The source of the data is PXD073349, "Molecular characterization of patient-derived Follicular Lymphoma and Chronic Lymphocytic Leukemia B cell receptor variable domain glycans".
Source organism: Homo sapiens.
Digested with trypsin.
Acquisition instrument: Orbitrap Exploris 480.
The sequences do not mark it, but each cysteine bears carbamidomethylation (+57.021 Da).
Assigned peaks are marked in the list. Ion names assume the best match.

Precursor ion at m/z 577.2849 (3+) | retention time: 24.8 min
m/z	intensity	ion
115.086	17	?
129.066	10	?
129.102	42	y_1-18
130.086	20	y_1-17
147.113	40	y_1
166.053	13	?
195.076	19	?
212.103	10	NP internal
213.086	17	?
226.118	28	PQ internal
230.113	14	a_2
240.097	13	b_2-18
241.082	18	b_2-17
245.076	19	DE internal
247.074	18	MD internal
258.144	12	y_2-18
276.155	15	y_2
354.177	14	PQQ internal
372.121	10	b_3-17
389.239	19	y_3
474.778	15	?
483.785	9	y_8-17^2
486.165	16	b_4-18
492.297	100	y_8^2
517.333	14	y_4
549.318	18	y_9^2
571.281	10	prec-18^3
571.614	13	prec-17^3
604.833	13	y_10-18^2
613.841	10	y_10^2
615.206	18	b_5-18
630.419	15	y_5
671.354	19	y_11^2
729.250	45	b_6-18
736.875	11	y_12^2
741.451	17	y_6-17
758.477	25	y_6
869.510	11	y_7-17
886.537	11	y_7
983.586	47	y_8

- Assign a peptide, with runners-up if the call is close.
  QEMDENPQQLKLEK
Reliability: confident, 99%

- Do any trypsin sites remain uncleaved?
  1, C-terminal to K11.

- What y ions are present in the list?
  y1, y2, y3, y4, y5, y6, y7, y8, y9, y10, y11 and y12.

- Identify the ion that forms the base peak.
  The peak at m/z 492.297 is the ion y_8^2, which here means the last 8 residues (PQQLKLEK), charge 2+.

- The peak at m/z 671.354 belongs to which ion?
  The peak at m/z 671.354 is assigned to y_11^2, which represents the last 11 residues (DENPQQLKLEK), charge 2+.